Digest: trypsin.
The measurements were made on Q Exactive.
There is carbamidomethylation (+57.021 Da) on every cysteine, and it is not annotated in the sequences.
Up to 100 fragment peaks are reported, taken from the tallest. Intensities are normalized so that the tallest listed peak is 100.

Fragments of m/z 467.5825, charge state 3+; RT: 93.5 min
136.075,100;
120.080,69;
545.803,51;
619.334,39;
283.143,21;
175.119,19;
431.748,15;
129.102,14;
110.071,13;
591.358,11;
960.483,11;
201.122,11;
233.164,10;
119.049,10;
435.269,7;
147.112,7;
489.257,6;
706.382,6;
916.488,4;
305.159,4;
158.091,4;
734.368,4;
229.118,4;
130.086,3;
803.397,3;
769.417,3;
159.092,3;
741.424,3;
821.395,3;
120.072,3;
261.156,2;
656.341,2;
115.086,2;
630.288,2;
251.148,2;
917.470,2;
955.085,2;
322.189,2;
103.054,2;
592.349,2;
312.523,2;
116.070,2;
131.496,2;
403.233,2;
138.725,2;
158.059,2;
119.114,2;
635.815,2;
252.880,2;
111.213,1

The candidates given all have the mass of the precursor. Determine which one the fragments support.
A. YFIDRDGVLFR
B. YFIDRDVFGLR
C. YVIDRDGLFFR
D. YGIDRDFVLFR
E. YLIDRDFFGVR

Answer: A

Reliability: 99%
Fragment assignments: y1 at 175.119, y2 at 322.189, y3 at 435.269, y5 at 591.358, y6 at 706.382, y7²⁺ at 431.748, y8²⁺ at 489.257, y9²⁺ at 545.803, y10²⁺ at 619.334, y1-NH3 at 158.091, y2-NH3 at 305.159, y8-NH3 at 960.483, a2 at 283.143, internal ID-CO at 201.122, internal ID at 229.118, internal FI-CO at 233.164, internal FI at 261.156, Imm-F at 120.080, Imm-Y at 136.075